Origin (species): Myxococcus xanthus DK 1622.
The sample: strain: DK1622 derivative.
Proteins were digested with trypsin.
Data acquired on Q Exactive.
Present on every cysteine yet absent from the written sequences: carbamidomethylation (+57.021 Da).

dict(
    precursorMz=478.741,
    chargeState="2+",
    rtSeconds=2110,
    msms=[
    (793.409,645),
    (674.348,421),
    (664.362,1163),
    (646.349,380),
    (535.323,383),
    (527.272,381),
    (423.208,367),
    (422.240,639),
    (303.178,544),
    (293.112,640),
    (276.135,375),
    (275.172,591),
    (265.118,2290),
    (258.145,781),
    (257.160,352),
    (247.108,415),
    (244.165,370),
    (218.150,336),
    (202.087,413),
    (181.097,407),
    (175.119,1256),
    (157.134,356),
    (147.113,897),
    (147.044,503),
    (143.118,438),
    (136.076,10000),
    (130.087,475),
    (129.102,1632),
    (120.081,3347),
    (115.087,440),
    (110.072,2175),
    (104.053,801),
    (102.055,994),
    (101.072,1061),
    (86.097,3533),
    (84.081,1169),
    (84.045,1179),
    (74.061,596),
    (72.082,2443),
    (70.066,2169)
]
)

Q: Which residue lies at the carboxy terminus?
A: K, lysine.

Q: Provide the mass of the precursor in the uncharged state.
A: Mass (neutral) 955.467 Da, computed as (m/z − 1.00728) × 2.

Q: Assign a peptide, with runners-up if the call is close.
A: YEELFQK (99%)

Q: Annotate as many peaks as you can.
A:
immonium E-H2O: 84.05
immonium K-NH3: 84.08
immonium L/I: 86.10
immonium Q: 101.07
immonium E: 102.06
immonium F: 120.08
y1-H2O+: 129.10
y1-NH3+: 130.09
immonium Y: 136.08
y1+: 147.11
y2-H2O+: 257.16
y2-NH3+: 258.15
a2+: 265.12
y2+: 275.17
int. FQ: 276.14
b2+: 293.11
y3+: 422.24
y4+: 535.32
y5-H2O+: 646.35
y5+: 664.36
y6+: 793.41